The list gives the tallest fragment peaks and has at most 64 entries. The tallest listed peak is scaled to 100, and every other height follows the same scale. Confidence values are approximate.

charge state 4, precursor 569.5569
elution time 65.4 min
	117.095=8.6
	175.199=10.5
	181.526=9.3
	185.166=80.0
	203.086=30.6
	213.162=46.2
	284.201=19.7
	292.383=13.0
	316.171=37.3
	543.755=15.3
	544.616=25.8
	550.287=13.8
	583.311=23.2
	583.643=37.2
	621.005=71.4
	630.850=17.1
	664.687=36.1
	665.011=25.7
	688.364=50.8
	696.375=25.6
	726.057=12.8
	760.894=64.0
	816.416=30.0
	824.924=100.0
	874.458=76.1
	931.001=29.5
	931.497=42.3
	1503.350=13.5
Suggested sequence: VLAMLVQEMKSIMQRDLNR [high]
PTMs: none | Theoretical neutral mass: 2274.2010 Da | Error: -1.1 ppm | Explained intensity: 87% | Cleavages seen: 9 of 18 | Source protein: Histone-lysine N-methyltransferase SETD1A (SETD1A, O15047) | Residues: 794-812 | Species: Homo sapiens | Order not shown by the fragments: K10-R19
Peak annotations: 185.17 is a2, 203.09 is int AM, 213.16 is b2, 284.20 is b3, 316.17 is int LAM, 550.29 is y13+++, 583.31 is y14+++, 583.64 is y14+++ isotope, 621.01 is y15+++, 630.85 is y10++, 664.69 is y16+++, 688.36 is y17+++, 696.38 is y11++, 726.06 is y18+++, 760.89 is y12++, 816.42 is y13-NH3++, 824.92 is y13++, 874.46 is y14++, 931.00 is y15++, 931.50 is y15++ isotope

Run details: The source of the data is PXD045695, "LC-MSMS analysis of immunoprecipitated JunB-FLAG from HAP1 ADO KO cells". The analysed material came from Homo sapiens. The study asks whether N-terminal cysteine proteins are acetylated by NatA or oxidised by the oxygen-sensing enzyme ADO. Here, FLAG-tagged JunB was immunoprecipitated from ADO knockout HAP1 cells treated with control siRNA or siRNA against NAA10 or NAA20, with two biological replicates each. The JunB N-terminal acetylation status was then determined by LC-MS/MS. The sample: strain: HAP1; material: cells; genotype: ADO knockout, transfected with JUNB-FLAG plasmid; health: chronic myelogenous leukemia derived cell line; treatment: non-targeting control siRNA; dose: 25 nM siRNA; medium: IMDM; extract: JUNB-FLAG immunoprecipitation (Flag-Trap), Arg-C digest. Spectra from Orbitrap Eclipse, fragmentation method HCD.